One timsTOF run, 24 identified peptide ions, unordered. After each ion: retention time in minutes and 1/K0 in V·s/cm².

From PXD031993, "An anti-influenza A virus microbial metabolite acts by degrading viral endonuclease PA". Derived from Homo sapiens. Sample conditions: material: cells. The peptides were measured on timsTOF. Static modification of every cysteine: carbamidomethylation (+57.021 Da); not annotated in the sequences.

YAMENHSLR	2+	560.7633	11.1	0.905
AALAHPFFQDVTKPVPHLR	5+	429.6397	43.8	0.830
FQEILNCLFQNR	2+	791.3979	70.7	1.060
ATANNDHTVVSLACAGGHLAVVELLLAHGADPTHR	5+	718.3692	76.3	0.976
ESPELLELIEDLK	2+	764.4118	86.7	1.050
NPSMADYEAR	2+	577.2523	17.4	0.917
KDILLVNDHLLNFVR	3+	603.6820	63.7	0.935
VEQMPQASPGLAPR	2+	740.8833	29.7	1.021
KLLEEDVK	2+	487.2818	13.2	0.867
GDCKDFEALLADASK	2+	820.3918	53.8	1.084
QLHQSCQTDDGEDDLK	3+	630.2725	9.1	0.865
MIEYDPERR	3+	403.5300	17.9	0.767
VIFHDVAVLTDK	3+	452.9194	45.1	0.772
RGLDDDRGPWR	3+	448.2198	16.1	0.771
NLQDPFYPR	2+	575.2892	43.2	0.938
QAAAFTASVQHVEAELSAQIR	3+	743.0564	72.3	1.006
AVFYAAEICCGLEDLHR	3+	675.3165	65.8	0.937
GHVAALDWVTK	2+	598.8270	40.7	0.899
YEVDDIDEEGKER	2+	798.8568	19.3	1.029
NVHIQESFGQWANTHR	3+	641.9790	34.9	0.945
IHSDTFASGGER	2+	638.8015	9.2	0.944
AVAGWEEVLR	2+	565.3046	52.8	0.888
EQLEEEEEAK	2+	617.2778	9.7	0.935
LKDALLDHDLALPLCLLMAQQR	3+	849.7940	82.3	0.985